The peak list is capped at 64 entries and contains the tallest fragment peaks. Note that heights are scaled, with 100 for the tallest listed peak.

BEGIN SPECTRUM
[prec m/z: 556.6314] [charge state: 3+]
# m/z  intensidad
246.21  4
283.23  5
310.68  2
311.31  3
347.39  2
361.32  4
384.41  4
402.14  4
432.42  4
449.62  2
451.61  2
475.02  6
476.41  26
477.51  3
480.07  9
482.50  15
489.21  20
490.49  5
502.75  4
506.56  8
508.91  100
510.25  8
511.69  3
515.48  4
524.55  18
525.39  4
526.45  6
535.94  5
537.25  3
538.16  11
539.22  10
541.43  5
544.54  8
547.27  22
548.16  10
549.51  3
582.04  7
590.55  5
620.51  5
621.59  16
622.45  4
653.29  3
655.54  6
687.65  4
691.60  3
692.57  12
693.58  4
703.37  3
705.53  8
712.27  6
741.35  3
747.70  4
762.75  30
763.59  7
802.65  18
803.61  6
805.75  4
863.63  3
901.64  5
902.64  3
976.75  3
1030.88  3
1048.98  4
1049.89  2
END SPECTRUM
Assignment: GSPELHELLADFLAR [99%]
Elemental formula: C75H118N20O23 | Error: +2.7 ppm | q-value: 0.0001 | Residues the ladder does not order: G1-S2, P3-L8, A10-D11
Fragment ions:
mz,ion
246.21,y2
432.42,b8 2+
480.07,b9-H2O 2+
489.21,b9 2+
506.56,y4
508.91,y13 3+
524.55,y9 2+ or b10 2+
582.04,b11 2+
621.59,y5 or b6
655.54,b12 2+
692.57,y6
693.58,y6 isotope
747.70,b14 2+
762.75,y13 2+
805.75,y7
863.63,b8
976.75,b9

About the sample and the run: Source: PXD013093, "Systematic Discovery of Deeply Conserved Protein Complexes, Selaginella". The sample was sourced from Selaginella moellendorffii. Recorded for this sample: run type: fraction series; material: green tissue; extract: native protein extract, size exclusion chromatography; fraction: SEC fraction 20. Cleaved with trypsin. The peptides were measured on Orbitrap Fusion Lumos. Fragment masses are of low resolution, good to about 0.5 m/z.